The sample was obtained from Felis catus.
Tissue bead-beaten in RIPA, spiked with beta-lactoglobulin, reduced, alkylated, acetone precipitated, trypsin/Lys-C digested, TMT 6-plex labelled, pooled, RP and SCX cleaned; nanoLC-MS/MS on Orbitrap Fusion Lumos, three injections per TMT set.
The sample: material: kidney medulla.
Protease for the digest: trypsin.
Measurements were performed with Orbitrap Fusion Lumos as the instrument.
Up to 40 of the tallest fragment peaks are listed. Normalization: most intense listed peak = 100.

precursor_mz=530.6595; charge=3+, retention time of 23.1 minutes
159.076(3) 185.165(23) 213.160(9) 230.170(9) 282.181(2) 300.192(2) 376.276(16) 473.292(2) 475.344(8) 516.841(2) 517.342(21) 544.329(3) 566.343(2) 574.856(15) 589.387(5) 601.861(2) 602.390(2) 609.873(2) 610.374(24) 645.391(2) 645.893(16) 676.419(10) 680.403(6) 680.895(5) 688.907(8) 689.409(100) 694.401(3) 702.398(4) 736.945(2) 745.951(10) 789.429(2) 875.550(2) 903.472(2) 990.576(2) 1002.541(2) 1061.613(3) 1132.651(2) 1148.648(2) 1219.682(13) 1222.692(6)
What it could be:
1. VLSAADK[+229.1629]SNVK[+229.1629] - 0.99
Modified residues: a TMT 6/10/11-plex tag on K7 and a TMT 6/10/11-plex tag on K11; Formula: C64[13C]8H126N16[15N]2O21; Calculated mass: 1588.9554 Da; Precursor mass error: +0.8 ppm; Explained intensity: 84%; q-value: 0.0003; Neutral mass: 1588.957 Da; Residues the ladder does not order: none
Peaks accounted for:
159.076(3)(SA internal) 185.165(23)(a2+) 213.160(9)(b2+) 230.170(9)(cleaved tag) 282.181(2)(b3-H2O+) 300.192(2)(b3+) 376.276(16)(y1+) 473.292(2)(DK[+229.1629] internal) 475.344(8)(y2+) 516.841(2)(unknown) 517.342(21)(y5++) 544.329(3)(ADK[+229.1629] internal) 566.343(2)(y6-NH3++) 574.856(15)(y6++) 589.387(5)(y3+) 601.861(2)(y7-NH3++) 602.390(2)(unknown) 609.873(2)(unknown) 610.374(24)(y7++) 645.391(2)(unknown) 645.893(16)(y8++) 676.419(10)(y4+) 680.403(6)(y9-H2O++) 680.895(5)(y9-NH3++) 688.907(8)(unknown) 689.409(100)(y9++) 694.401(3)(unknown) 702.398(4)(unknown) 736.945(2)(y10-H2O++) 745.951(10)(y10++) 789.429(2)(unknown) 875.550(2)(unknown) 903.472(2)(unknown) 990.576(2)(unknown) 1002.541(2)(unknown) 1061.613(3)(unknown) 1132.651(2)(unknown) 1148.648(2)(unknown) 1219.682(13)(unknown) 1222.692(6)(unknown)